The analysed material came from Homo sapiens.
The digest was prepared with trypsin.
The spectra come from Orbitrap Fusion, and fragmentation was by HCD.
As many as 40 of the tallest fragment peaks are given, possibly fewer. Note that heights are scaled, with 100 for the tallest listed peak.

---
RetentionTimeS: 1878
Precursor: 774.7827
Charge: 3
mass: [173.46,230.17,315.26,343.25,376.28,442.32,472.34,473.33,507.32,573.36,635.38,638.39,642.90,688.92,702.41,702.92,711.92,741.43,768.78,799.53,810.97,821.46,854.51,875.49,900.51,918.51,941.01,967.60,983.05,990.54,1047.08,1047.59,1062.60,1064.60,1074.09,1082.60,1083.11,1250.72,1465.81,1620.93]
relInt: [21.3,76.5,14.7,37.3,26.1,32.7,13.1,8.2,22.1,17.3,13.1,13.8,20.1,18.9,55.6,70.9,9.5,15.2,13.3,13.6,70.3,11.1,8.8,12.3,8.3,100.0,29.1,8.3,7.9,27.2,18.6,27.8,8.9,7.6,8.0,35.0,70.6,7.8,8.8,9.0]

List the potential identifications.
[TMT6plex]-LVMEPTFK[TMT6plex]PWQMK[TMT6plex] (99%)

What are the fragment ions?
cleaved tag = 230.17, a1 = 315.26, b1 = 343.25, y1 = 376.28, b2 = 442.32, y2 = 507.32, b3 = 573.36, y3 = 635.38, y6++ = 638.39, b4 = 702.41, b8++ = 702.92, y7++ = 711.92, precursor-H2O+++ = 768.78, y9++ = 810.97, y4 = 821.46, y10++ = 875.49, b6 = 900.51, y5 = 918.51, y11++ = 941.01, y12++ = 990.54, y9 = 1620.93

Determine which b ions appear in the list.
b1, b2, b3, b4, b6 and b8.

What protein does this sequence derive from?
Presequence protease, mitochondrial (PITRM1, Q5JRX3), residues 842 to 854.

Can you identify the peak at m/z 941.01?
The ion observed at m/z 941.01 is y11++. It represents the last 11 residues (MEPTFKPWQMK), charge 2+.

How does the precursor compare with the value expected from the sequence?
Calculated m/z 774.7822 implies an error of +0.6 ppm.